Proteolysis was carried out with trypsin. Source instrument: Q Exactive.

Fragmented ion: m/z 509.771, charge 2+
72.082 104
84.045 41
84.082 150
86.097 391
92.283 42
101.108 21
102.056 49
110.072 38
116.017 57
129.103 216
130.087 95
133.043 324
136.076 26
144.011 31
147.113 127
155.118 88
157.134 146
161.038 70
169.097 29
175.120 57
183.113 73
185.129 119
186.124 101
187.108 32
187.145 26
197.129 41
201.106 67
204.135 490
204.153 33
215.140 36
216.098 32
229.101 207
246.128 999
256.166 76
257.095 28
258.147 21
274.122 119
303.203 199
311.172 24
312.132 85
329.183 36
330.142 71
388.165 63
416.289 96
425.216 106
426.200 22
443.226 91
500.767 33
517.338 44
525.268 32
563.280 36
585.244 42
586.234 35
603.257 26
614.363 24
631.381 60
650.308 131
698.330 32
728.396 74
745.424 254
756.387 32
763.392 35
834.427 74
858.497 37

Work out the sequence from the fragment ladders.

Precursor m/z = 509.771, charge = 2+, neutral mass = 1017.527 Da.

Series: y; read from: C-terminus; start: water plus a proton (19.018):
y1 147.113: +128.095 = K
y2 204.135: +57.022 = G
y3 303.203: +99.068 = V
y4 416.289: +113.086 = L/I
y5 517.338: +101.049 = T
y6 631.381: +114.043 = N
y7 745.424: +114.043 = N
y8 858.497: +113.073 = L/I
Delta mass, final y ion to intact peptide (MH+): 160.04 = C(+57.02)

Reading from the N-terminal end, the b series starts at a proton (1.007):
b2 274.122: +273.115 = a gap consistent with C(+57.02) + L/I, or S + W
b3 388.165: +114.043 = N
b5 603.257: +215.092 = a gap consistent with N + T, or Q + S

Matched peptide: C(+57.02)LNNTLVGK. Calculated mass: 1017.528 Da. The masses do not tell L from I, so that choice is not read from the ladders.

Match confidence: 99%
Fragment assignments: 72.082 is immonium V, 84.082 is immonium K-NH3, 86.097 is immonium L/I, 101.108 is immonium K, 129.103 is y1-H2O, 130.087 is y1-NH3, 133.043 is a1, 147.113 is y1, 186.124 is y2-H2O, 187.108 is y2-NH3, 187.145 is int. TL-CO, 197.129 is int. TL-H2O, 204.135 is y2, 215.140 is int. TL, 216.098 is int. NT, 246.128 is a2, 274.122 is b2, 303.203 is y3, 311.172 is int. NTL-H2O, 312.132 is int. NNT-H2O, 329.183 is int. NTL, 330.142 is int. NNT, 388.165 is b3, 416.289 is y4, 443.226 is int. LNNT, 500.767 is prec-H2O²⁺, 517.338 is y5, 585.244 is b5-H2O, 586.234 is b5-NH3, 603.257 is b5, 631.381 is y6, 698.330 is b6-H2O, 728.396 is y7-NH3, 745.424 is y7, 858.497 is y8